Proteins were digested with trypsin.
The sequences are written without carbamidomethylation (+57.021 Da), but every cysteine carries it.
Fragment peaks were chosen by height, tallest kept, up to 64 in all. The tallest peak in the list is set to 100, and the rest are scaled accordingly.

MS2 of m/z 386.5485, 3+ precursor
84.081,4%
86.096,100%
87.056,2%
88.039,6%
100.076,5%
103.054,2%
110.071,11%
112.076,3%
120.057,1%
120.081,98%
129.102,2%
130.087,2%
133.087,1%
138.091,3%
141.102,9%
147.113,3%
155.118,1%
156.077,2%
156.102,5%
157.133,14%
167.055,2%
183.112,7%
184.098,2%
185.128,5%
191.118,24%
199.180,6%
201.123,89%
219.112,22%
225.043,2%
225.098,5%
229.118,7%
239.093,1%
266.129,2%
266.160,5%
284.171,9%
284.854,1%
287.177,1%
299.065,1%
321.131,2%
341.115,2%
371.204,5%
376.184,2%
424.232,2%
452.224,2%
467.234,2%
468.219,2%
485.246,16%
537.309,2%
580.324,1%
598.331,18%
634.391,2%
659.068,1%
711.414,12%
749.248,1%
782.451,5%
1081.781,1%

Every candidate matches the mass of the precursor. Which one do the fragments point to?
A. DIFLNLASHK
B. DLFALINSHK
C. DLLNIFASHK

The peptide is DLFALINSHK (B). Matched b and y ions: 6 for A, 9 for B and 4 for C.

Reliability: very strong
Assigned peaks:
| m/z | ion |
|---|---|
| 84.08 | immonium K-NH3 |
| 86.10 | immonium L/I |
| 87.06 | immonium N |
| 88.04 | a1 |
| 110.07 | immonium H |
| 120.08 | immonium F |
| 129.10 | y1-H2O |
| 130.09 | y1-NH3 |
| 147.11 | y1 |
| 157.13 | internal-AL-CO |
| 185.13 | internal-AL |
| 191.12 | internal-FA-CO |
| 201.12 | a2 |
| 219.11 | internal-FA |
| 225.10 | internal-SH |
| 229.12 | b2 |
| 266.16 | y2-H2O |
| 284.17 | y2 |
| 371.20 | y3 |
| 376.18 | b3 |
| 452.22 | internal-INSH |
| 467.23 | y4-H2O |
| 468.22 | y4-NH3 |
| 485.25 | y4 |
| 580.32 | y5-H2O |
| 598.33 | y5 |
| 711.41 | y6 |
| 782.45 | y7 |